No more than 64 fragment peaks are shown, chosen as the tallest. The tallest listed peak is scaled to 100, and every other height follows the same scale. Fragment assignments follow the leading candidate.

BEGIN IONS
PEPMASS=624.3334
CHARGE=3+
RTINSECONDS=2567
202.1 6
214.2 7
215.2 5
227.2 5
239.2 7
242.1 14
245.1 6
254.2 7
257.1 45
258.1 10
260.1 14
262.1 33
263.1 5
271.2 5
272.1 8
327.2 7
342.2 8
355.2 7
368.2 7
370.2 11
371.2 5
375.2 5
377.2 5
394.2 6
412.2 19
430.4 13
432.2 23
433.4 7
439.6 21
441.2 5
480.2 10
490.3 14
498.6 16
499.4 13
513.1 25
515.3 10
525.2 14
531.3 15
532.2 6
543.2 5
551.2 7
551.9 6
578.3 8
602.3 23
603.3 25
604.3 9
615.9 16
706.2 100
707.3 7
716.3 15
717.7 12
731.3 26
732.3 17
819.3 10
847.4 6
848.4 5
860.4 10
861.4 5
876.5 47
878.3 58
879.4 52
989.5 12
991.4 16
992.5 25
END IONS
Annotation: no ion series assigned
Candidate: unidentified

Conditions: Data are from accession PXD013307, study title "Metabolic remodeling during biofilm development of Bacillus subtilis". Sample from Bacillus subtilis subsp. subtilis NCIB 3610 = ATCC 6051 = DSM 10. Time-resolved study of metabolic remodeling during pellicle biofilm development in Bacillus subtilis, combining metabolomics, transcriptomics and proteomics. Biofilm cells were sampled at time points from 8 to 32 hours of growth; these runs are proteomic analyses of late biofilm time points. Recorded for this sample: strain: NCIB 3610; material: pellicle biofilm cells; time: 28 h. Peptides were produced with trypsin as the protease. The peptide ions were fragmented by HCD. The fragment scans are low resolution (about ±0.5 m/z).